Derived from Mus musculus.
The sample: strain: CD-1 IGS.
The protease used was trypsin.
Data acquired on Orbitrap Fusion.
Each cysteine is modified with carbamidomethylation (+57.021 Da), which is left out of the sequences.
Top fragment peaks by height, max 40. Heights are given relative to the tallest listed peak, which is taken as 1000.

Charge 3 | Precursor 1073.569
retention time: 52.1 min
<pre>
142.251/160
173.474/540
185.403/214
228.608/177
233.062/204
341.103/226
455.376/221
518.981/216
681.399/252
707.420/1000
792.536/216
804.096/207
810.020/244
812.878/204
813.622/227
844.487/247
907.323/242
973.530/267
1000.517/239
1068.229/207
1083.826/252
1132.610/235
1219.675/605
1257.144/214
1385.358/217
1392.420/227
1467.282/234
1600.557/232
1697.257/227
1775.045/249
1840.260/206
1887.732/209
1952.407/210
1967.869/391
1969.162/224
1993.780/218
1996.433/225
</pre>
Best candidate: VRVPTQPTSGPVPTTQIQEASAEHPPAVAPR, 0.60
Measured neutral mass: 3217.685 Da
Assigned peaks: 707.420 y7, 1219.675 b12, 973.530 y9, 681.399 b6, 844.487 y8, 1000.517 y19(2+)